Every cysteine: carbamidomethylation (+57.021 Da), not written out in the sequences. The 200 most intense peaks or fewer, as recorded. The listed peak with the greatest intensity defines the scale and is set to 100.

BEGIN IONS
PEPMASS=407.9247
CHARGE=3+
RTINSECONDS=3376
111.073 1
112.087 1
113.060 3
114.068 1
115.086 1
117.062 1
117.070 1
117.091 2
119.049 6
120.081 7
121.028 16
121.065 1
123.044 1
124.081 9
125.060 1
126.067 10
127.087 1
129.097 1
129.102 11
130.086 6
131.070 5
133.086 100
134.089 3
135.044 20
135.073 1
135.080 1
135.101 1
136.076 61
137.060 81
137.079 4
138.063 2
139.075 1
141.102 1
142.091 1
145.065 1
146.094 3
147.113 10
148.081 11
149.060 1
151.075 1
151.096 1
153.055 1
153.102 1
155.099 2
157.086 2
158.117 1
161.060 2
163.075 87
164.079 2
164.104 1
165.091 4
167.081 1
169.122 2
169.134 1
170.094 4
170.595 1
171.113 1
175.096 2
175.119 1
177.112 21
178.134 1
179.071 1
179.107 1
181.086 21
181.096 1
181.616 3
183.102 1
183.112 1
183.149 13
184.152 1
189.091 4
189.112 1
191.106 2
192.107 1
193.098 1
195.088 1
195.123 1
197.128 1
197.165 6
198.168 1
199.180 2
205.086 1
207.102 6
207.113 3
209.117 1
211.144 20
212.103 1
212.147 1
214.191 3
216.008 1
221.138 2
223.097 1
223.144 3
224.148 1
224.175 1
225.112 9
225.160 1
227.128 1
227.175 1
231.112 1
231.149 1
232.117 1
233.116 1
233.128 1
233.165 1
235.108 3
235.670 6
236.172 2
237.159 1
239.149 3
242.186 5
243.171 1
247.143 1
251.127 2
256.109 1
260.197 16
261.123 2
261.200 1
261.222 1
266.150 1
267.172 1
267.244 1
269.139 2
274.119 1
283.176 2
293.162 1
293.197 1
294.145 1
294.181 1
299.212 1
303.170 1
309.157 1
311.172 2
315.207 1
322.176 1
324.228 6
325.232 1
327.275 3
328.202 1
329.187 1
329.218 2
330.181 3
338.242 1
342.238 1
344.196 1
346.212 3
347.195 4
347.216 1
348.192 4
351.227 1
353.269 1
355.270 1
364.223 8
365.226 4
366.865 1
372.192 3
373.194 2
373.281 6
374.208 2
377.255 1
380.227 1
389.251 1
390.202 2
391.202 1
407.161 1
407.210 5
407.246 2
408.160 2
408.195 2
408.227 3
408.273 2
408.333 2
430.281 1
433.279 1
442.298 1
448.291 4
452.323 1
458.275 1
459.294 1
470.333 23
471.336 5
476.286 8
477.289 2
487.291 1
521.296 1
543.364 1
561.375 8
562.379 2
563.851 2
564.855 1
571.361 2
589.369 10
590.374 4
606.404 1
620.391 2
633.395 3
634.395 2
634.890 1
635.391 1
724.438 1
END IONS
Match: KLSFLYPLLK
Est. probability: 99%
Alternatives: none found
Elemental formula: C62H100N12O13
Mass error: -0.8 ppm
Bond coverage: 9 of 9
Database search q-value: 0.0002
Measured neutral mass: 1220.752 Da
Identified fragments: 120.081 -> immonium F | 129.102 -> y1-H2O | 130.086 -> y1-NH3 | 136.076 -> immonium Y | 137.079 -> immonium Y isotope | 147.113 -> y1 | 214.191 -> a2 | 224.175 -> b2-H2O | 225.160 -> b2-NH3 | 235.670 -> y4 2+ | 236.172 -> y4 2+ isotope | 242.186 -> b2 | 243.171 -> y2-NH3 | 260.197 -> y2 | 261.200 -> y2 isotope | 324.228 -> internal PLL | 325.232 -> internal PLL isotope | 329.218 -> b3 | 330.181 -> internal LSF-H2O | 348.192 -> internal LSF | 355.270 -> y3-H2O | 365.226 -> y9 3+ | 373.281 -> y3 | 374.208 -> internal LYP | 448.291 -> a4 | 452.323 -> y4-H2O | 458.275 -> b4-H2O | 470.333 -> y4 | 471.336 -> y4 isotope | 476.286 -> b4 | 477.289 -> b4 isotope | 487.291 -> internal LYPL | 561.375 -> a5 | 562.379 -> a5 isotope | 571.361 -> b5-H2O | 589.369 -> b5 | 590.374 -> b5 isotope | 633.395 -> y5 | 634.395 -> y5 isotope

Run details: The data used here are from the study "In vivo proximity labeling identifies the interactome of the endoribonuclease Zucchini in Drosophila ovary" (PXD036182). The sample comes from Drosophila melanogaster. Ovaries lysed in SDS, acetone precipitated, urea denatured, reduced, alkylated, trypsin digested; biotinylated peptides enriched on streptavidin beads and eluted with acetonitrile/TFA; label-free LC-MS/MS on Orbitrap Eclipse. Recorded for this sample: material: ovary; genotype: transgenic Zucchini-TurboID; treatment: bait: Zucchini-TurboID; extract: streptavidin-enriched biotinylated peptides. The protein sample was treated with trypsin for digestion. Fragmentation by HCD; spectra measured on Orbitrap Eclipse.